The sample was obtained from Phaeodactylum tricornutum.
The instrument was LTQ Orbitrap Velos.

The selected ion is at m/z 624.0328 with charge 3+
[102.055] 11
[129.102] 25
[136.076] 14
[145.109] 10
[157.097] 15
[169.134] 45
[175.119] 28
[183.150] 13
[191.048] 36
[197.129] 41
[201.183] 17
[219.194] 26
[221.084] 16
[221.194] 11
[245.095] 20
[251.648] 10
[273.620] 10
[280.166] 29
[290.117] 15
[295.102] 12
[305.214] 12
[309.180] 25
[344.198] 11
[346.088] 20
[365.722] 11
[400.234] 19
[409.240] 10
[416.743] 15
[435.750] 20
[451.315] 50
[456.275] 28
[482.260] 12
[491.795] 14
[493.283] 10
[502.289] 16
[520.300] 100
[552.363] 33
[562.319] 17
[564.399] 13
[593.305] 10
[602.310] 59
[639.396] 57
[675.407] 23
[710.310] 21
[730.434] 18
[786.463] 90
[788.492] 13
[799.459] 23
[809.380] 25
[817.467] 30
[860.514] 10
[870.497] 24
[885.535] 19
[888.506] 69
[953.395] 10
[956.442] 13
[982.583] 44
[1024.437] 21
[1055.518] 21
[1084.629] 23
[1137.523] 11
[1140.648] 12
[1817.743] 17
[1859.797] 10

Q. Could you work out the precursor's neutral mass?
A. 1869.077 Da [(m/z − 1.00728) × 3].

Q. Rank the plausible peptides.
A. (itraq8)-SQPLSAPVFSTK(itraq8) (99%)

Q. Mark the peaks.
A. y1 451.315; y2 552.363; y3 639.396; y4 786.463; y5 885.535; y6 982.583; y6²⁺ 491.795; y8 1140.648; b2 520.300; b4 730.434; b5 817.467; b6 888.506; b8 1084.629; y8-NH3²⁺ 562.319; b2-H2O 502.289; b5-H2O 799.459; b6-H2O 870.497; a6 860.514; internal PV-CO 169.134; internal PV 197.129; internal PVF 344.198; intact tag 305.214

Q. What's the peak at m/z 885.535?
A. The peak at m/z 885.535 belongs to y5, i.e. the last 5 residues (VFSTK), charge 1+.

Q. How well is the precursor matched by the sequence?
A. m/z (calc) = 624.0347; error = -3.0 ppm.